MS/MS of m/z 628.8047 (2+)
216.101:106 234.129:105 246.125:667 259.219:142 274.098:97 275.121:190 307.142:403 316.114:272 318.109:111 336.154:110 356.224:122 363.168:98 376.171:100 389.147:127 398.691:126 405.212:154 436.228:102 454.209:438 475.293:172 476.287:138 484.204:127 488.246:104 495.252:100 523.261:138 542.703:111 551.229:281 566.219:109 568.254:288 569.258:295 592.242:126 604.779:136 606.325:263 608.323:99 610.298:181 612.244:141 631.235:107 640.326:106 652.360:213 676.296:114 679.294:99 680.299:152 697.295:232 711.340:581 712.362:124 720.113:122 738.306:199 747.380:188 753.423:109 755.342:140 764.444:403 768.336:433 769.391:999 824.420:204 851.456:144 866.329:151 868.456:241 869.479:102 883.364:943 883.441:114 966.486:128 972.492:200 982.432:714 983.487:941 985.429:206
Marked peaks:
606.33	y5
769.39	y6 +Y
868.46	y7 +V
983.49	y8 +D
389.15	b4
883.36	b8
246.13	a3
318.11	int. AMD
Peptide: AAMDVYMTQVK
Reliability: confident
Other contenders: none close
Mods: none
Chemical formula: C54H89N13O17S2
Share of listed intensity explained: 29%
Cleavages seen: 5 of 10
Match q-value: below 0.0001
Protein match: Apolipoprotein A-Ib (apoa1b, A0A8C9ZIM2)
Position in protein: 32-42
Residues the ladder does not order: A1-M3, M7-T8, Q9-K11
Apparently also in the isolation window: SWVDAENFC[+57.0215]K [z=2] - y2 307.14, y3 454.21, y4 568.25, y5 697.30, y6 768.34

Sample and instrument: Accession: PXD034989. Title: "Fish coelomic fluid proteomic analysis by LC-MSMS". The digestion used trypsin. For these measurements the instrument was timsTOF Pro.